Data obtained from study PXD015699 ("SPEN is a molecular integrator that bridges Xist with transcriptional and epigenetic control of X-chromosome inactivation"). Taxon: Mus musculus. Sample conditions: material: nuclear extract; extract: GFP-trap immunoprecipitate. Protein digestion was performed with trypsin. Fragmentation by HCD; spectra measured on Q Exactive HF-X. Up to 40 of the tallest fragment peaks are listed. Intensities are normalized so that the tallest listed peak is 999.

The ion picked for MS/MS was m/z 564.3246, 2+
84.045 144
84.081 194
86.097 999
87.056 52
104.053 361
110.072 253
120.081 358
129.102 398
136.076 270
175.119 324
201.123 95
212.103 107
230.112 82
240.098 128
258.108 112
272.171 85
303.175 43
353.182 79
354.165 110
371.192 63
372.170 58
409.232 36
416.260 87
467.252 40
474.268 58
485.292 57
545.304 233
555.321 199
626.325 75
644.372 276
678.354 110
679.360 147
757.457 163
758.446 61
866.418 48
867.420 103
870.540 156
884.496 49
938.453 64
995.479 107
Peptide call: QELLVEIQR
Probability correct: 0.99
Not ruled out: n/a
PTMs: none
Calculated mass: 1126.6346 Da
Explained intensity: 51%
Cleavages seen: 7 of 8
Source protein: Cytohesin-2 (Cyth2, P63034)
Location: 27-35
Neutral mass: 1126.635 Da
Order taken from the database: Q1-E2
Ions assigned: [(86.097, "imm L/I"), (175.119, "y1"), (644.372, "y5"), (545.304, "y4"), (555.321, "prec-H2O²⁺"), (757.457, "y6"), (870.540, "y7"), (84.045, "imm E-H2O"), (240.098, "b2-H2O"), (258.108, "b2"), (354.165, "b3-NH3"), (416.260, "y3"), (230.112, "a2"), (353.182, "b3-H2O"), (371.192, "b3"), (303.175, "y2"), (467.252, "b4-NH3")]